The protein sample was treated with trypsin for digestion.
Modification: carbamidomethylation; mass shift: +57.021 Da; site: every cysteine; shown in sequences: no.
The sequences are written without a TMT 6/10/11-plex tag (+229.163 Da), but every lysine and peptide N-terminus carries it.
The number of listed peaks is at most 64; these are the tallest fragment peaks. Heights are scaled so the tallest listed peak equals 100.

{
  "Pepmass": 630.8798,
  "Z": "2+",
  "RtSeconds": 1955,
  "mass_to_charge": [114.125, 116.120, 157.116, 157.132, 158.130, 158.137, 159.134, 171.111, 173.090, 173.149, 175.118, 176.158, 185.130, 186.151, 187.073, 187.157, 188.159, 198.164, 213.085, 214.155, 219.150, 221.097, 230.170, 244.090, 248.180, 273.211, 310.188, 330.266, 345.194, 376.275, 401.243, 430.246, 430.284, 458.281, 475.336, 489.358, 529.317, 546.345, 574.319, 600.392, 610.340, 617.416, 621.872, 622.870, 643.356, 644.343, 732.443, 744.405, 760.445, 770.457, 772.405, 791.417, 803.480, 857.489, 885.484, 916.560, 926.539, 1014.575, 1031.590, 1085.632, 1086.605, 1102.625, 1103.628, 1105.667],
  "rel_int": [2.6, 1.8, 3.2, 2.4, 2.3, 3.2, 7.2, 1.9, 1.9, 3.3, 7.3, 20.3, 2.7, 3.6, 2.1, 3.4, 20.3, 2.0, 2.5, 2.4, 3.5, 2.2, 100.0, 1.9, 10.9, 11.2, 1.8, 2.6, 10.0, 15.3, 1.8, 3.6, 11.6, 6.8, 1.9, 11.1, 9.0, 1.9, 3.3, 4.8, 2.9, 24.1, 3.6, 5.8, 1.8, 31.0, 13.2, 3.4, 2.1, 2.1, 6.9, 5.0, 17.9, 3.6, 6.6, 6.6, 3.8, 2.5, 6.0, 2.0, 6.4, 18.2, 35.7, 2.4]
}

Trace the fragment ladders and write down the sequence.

Charge 2+ and m/z 630.8798 put the neutral mass of the precursor at 1259.745 Da.

Start at 19.018 (water plus a proton) and follow the y series from the C-terminus:
y1 376.275: +357.257 = K(+229.16)
y2 489.358: +113.083 = L/I
y3 617.416: +128.058 = Q
y4 732.443: +115.027 = D
y5 803.480: +71.037 = A
y6 916.560: +113.080 = L/I
What is left from the last y ion to MH+: 344.19 = D with the terminal +229.16

The b-ion series, read from the N-terminus, with a start of 1.007 (one proton):
b1 345.194: +344.187 = D with the terminal +229.16
b2 458.281: +113.087 = L/I
b3 529.317: +71.036 = A
b4 644.343: +115.026 = D
b5 772.405: +128.062 = Q
b6 885.484: +113.079 = L/I
End of the b ladder to MH+ - H2O: 357.26 = K(+229.16)

Match = DIADQLK, mass (calc.) = 1259.749 Da. Telling L from I takes more than these masses.

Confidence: 99%
Annotated peaks: 230.17 is cleaved tag | 345.19 is b1 | 376.28 is y1 | 430.28 is a2 | 458.28 is b2 | 489.36 is y2 | 529.32 is b3 | 600.39 is y3-NH3 | 617.42 is y3 | 621.87 is precursor-H2O^2+ | 644.34 is b4 | 732.44 is y4 | 744.41 is a5 | 772.41 is b5 | 803.48 is y5 | 857.49 is a6 | 885.48 is b6 | 916.56 is y6